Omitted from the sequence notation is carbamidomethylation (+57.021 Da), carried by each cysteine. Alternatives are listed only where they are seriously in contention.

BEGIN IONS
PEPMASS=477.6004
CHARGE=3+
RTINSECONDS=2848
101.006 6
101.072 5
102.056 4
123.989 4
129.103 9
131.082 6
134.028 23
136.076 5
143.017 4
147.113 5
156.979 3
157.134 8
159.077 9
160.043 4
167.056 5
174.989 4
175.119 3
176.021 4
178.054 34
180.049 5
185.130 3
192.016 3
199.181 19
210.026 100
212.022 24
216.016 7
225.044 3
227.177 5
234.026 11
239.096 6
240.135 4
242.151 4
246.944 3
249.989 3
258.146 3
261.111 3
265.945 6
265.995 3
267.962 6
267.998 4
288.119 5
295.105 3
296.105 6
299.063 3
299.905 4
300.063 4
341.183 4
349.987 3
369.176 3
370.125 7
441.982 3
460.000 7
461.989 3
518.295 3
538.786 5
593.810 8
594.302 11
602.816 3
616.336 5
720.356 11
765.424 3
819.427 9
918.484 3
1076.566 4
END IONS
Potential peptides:
* ILQGTVVSDKNEK - almost certain
Modifications: none; Elemental formula: C61H107N17O22; Precursor error: +1.2 ppm; Share of listed intensity explained: 21%; Cleavages seen: 6 of 12; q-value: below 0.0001
Marked peaks: 101.072 is Imm-Q, 102.056 is Imm-E, 129.103 is y1-18, 147.113 is y1, 199.181 is a2, 227.177 is b2, 258.146 is y2-18, 518.295 is y4, 538.786 is y10^2+, 593.810 is y11-18^2+, 594.302 is y11-17^2+, 602.816 is y11^2+, 720.356 is y6, 819.427 is y7, 1076.566 is y10

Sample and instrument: For digestion, trypsin was used. Source instrument: Q Exactive.